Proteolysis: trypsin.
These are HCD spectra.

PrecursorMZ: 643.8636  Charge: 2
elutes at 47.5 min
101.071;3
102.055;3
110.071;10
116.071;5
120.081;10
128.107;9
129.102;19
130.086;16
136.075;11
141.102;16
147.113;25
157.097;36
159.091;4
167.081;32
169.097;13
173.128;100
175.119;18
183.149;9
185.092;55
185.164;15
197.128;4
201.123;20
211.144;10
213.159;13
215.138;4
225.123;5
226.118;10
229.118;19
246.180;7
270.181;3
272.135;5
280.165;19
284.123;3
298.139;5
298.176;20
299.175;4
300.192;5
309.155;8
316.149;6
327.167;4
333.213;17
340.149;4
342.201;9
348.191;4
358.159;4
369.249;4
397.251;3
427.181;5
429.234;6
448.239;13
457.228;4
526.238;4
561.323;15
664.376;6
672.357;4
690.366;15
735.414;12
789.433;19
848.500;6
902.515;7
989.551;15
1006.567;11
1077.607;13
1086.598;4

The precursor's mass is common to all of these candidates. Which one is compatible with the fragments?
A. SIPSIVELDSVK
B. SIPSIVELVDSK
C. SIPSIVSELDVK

A, peptide SIPSIVELDSVK. A count of matched b and y ions gives 12 for A, 10 for B and 9 for C.

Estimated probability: 0.99
Fragment assignments: {"147.113": "y(1)", "246.180": "y(2)", "333.213": "y(3)", "448.239": "y(4)", "561.323": "y(5)", "690.366": "y(6)", "789.433": "y(7)", "902.515": "y(8)", "989.551": "y(9)", "1086.598": "y(10)", "201.123": "b(2)", "298.176": "b(3)", "129.102": "y(1)-18", "130.086": "y(1)-17", "672.357": "y(6)-18", "280.165": "b(3)-18", "173.128": "a(2)", "270.181": "a(3)", "157.097": "internal PS-28", "167.081": "internal PS-18", "185.092": "internal PS", "185.164": "internal IV-28", "213.159": "internal IV", "229.118": "internal VE", "298.139": "internal LDS-18", "300.192": "internal SIV", "316.149": "internal LDS", "340.149": "internal ELD-18", "342.201": "internal IVE", "358.159": "internal ELD", "429.234": "internal SIVE", "457.228": "internal VELD", "102.055": "imm. E"}
Likely co-fragmented peptide: LPAGTIAYLVNR, charge 2, m/z 644.38; its peaks: y(1) 175.119, b(2) 211.144, y(5) 664.376, y(6) 735.414, y(7) 848.500, y(9) 1006.567, y(10) 1077.607